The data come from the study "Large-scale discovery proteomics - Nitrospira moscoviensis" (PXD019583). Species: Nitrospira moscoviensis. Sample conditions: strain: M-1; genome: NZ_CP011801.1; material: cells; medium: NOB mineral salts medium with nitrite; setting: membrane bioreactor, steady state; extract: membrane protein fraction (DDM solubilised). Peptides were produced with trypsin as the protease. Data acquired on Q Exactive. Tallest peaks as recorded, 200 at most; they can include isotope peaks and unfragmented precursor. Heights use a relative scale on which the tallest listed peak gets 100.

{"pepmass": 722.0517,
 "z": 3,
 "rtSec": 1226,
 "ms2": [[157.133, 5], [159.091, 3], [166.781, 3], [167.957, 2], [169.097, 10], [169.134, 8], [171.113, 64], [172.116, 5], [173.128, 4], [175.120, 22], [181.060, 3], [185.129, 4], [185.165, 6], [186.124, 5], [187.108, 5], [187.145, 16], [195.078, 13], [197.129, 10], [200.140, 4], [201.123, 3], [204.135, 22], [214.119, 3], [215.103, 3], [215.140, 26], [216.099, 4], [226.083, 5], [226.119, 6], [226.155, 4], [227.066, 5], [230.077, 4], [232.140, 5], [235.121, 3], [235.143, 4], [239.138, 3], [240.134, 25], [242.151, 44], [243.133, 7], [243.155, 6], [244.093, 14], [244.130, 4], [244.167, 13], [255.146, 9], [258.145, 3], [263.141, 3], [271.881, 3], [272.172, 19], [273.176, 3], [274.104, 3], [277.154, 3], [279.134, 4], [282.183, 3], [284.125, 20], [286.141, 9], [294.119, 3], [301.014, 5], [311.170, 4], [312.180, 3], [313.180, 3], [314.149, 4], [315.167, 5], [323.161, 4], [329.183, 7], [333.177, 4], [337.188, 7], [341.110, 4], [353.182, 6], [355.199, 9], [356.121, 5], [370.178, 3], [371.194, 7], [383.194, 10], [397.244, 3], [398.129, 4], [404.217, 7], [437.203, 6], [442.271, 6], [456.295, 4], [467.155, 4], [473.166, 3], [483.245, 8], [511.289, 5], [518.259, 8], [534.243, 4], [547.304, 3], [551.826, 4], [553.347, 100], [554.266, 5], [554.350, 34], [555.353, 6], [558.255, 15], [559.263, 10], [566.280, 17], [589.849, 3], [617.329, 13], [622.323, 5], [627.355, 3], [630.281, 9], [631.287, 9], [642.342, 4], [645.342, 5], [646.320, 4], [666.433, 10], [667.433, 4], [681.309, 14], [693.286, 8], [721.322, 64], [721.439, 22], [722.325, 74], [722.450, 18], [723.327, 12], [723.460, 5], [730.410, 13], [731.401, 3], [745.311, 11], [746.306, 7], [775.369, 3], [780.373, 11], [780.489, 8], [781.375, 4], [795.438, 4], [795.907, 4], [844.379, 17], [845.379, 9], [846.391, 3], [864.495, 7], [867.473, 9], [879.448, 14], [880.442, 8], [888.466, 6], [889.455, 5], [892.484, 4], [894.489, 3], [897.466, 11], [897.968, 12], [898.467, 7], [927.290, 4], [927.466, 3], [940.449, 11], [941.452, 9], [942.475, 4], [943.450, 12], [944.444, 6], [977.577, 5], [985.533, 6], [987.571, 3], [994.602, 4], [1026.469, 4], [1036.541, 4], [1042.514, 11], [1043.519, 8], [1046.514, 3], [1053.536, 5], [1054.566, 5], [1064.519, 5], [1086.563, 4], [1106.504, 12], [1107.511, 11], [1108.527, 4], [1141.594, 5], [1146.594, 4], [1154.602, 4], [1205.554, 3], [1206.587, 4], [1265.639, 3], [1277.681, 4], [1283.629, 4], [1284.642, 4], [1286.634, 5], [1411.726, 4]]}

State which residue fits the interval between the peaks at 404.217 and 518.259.
For a gap of 114.042, the match is asparagine (N), with residue mass 114.043.

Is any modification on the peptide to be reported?
The answer is no.

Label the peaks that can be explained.
204.135 -> y2 +GK, 333.177 -> y3 +E, 404.217 -> y4 +A, 518.259 -> y5 +N, 617.329 -> y6 +V, 730.410 -> y7 +L, 867.473 -> y8 +H, 1053.536 -> y9 +W, 1154.602 -> y10 +T, 1283.629 -> y11 +E, 1411.726 -> y12 +K, 897.466 -> y16^2, 243.133 -> b2 +LE, 186.124 -> y2-H2O, 187.108 -> y2-NH3, 315.167 -> y3-H2O, 1265.639 -> y11-H2O, 888.466 -> y16-H2O^2, 864.495 -> b8-NH3, 547.304 -> b10-H2O^2, 215.140 -> a2, 159.091 -> imm W, 897.968 -> y16^2 isotope, 898.467 -> y16^2 2nd isotope, 1284.642 -> y11 isotope

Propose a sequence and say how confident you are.
LEKPADVKETWHLVNAEGK (99%)

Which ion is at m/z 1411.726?
m/z 1411.726 corresponds to y12, i.e. the last 12 residues (KETWHLVNAEGK), charge 1+.

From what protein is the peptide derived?
Large ribosomal subunit protein uL13 (rplM, A0A0K2GC42), residues 5 to 23.